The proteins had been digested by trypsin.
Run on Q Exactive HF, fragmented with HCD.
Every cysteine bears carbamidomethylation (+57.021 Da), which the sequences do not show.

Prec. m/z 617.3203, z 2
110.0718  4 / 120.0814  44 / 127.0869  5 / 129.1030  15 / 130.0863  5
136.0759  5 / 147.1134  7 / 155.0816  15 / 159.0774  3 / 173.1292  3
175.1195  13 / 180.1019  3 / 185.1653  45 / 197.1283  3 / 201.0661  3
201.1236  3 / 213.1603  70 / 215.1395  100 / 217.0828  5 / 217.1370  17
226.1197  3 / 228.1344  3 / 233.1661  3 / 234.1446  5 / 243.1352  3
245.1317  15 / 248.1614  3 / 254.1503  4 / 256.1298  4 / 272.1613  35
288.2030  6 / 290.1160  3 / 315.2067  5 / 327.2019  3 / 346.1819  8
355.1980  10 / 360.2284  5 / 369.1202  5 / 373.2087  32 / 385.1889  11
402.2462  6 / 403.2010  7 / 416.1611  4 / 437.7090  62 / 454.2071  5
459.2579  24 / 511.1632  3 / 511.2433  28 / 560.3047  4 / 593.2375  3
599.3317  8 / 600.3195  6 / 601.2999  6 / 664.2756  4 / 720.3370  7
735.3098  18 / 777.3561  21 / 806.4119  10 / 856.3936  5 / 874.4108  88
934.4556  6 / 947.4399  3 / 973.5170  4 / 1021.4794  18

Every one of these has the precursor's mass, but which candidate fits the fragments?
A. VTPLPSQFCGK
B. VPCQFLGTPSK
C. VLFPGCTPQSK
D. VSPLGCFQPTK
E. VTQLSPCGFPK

C, that is, VLFPGCTPQSK.

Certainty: very strong
Peaks accounted for: 120.0814 imm F; 127.0869 internal-PG-CO; 129.1030 y1-H2O+; 130.0863 y1-NH3+; 147.1134 y1+; 155.0816 internal-PG; 185.1653 a2+; 213.1603 b2+; 226.1197 internal-PQ; 234.1446 y2+; 360.2284 b3+; 416.1611 internal-PGCT; 437.7090 y8++; 459.2579 y4+; 511.2433 y9++; 560.3047 y5+; 720.3370 y6+; 777.3561 y7+; 856.3936 y8-H2O+; 874.4108 y8+; 1021.4794 y9+